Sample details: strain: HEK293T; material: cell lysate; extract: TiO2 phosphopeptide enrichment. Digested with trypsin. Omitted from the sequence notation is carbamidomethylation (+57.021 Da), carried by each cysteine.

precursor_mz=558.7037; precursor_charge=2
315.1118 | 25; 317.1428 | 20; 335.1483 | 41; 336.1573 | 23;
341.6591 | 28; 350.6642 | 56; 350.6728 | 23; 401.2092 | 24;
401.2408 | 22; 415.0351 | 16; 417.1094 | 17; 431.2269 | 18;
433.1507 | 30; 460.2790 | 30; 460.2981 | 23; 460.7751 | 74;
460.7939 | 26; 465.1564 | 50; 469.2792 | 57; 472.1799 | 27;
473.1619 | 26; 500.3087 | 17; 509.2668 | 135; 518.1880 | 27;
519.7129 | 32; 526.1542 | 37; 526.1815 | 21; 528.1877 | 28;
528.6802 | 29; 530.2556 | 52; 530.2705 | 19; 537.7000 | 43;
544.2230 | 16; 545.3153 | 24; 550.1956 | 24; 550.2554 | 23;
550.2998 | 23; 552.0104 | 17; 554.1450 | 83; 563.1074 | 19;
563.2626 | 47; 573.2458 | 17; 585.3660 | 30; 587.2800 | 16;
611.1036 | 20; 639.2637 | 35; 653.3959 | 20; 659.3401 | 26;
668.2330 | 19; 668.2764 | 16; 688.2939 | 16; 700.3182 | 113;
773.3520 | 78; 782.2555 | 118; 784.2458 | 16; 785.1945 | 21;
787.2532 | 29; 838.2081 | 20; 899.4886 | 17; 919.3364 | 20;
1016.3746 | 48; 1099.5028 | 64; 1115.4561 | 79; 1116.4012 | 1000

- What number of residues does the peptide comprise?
  Residues: 7.

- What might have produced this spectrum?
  {"[Acetyl]-MY[Phospho]HIDCR": "99%"}

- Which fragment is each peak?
  335.1483 (y_2), 341.6591 (y_5-H2O++), 350.6642 (y_5++), 433.1507 (y_3-NH3), 472.1799 (y_6++), 526.1542 (a_3), 550.1956 (precursor-NH3++), 554.1450 (b_3), 563.2626 (y_4), 700.3182 (y_5), 782.2555 (b_5), 1116.4012 (precursor)